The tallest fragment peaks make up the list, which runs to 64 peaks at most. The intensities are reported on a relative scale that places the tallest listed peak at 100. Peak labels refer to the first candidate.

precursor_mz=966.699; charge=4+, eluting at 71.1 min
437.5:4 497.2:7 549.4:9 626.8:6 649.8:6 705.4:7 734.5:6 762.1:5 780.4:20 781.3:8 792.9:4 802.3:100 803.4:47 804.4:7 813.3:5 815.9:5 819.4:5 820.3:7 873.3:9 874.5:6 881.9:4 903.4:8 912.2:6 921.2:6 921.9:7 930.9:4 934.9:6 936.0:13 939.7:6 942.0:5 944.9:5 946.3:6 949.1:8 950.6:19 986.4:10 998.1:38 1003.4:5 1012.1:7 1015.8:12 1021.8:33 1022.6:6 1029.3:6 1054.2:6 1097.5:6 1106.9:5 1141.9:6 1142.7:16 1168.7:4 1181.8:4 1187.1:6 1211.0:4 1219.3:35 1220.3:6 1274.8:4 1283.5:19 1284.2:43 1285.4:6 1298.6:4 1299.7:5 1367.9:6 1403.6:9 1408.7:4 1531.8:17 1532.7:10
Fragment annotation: 649.8 is y14++; 705.4 is y7; 780.4 is b9; 781.3 is b9 iso1; 802.3 is y8; 803.4 is y8 iso1; 873.3 is y9; 1012.1 is b23++; 1219.3 is b25++; 1283.5 is b26++; 1298.6 is y14; 1403.6 is b29++; 1408.7 is b15; 1531.8 is b32++
Best hit: VGPADDGPAPSGEEEGEGGGEAGGK[+229.1629]EPAADAAPGPSAAFR
Confidence: highly likely, 90%
Chemical formula: C159[13C]4H248N45[15N]O63 | Theoretical neutral mass: 3862.7721 Da | Matched intensity: 41% | Bond coverage: 9 of 39 | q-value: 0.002 | Order not fixed by the main ion series: V1-A9, P10-E15, G16-G23, G24-K25, P27-A29, D30-A31, G34-R40

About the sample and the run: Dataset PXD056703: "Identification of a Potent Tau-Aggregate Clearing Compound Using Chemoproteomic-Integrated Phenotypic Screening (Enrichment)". The biological source of the sample is Homo sapiens. Conditions of this sample: strain: SH-SY5Y; material: cell lysate; extract: streptavidin enrichment of probe-labelled proteins. The digestion used trypsin. For these measurements the instrument was Orbitrap Fusion Lumos and fragmentation was done by CID. Fragments were measured at unit resolution, so match them within 0.5 m/z.